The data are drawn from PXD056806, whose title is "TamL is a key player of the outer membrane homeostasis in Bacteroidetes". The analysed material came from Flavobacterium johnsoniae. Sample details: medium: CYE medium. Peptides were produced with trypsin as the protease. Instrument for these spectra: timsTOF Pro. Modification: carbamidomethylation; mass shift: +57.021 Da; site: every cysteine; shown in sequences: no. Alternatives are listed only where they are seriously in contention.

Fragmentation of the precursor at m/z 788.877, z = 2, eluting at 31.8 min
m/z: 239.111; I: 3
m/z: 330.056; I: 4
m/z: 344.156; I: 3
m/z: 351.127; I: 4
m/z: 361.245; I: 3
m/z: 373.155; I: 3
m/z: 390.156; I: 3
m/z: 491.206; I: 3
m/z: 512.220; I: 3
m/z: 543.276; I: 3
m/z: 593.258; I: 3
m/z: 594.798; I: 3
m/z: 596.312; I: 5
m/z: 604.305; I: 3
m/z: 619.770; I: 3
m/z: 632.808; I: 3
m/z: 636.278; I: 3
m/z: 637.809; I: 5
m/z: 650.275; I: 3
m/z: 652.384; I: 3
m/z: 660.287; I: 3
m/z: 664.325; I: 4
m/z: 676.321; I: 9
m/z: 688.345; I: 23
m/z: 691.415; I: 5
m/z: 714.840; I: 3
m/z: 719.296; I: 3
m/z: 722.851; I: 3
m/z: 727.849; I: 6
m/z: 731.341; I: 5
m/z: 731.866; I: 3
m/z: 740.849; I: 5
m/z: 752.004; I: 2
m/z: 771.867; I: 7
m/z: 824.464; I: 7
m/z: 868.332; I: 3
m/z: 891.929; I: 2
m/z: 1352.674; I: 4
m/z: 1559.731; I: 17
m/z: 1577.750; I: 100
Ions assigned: {"361.25": "y3 +TLK", "824.46": "y7", "637.81": "y11(2+)", "688.35": "y12(2+) +T", "731.87": "y13(2+) +S", "390.16": "b4", "491.21": "b5 +T", "868.33": "b8 +DFD", "691.42": "y6-H2O", "722.85": "y13-H2O(2+)", "650.28": "b12-H2O(2+)"}
Match: NSTSTDFDGKYTLK
Match confidence: very strong, 99%
Not ruled out: n/a
Mods: none | Intensity explained: 22% | Bonds covered: 8 of 13 | Source protein: SusC-like TonB-dependent receptor (Fjoh_3871, A5FD40) | Order not shown by the fragments: D6-F7, G9-Y11, T12-K14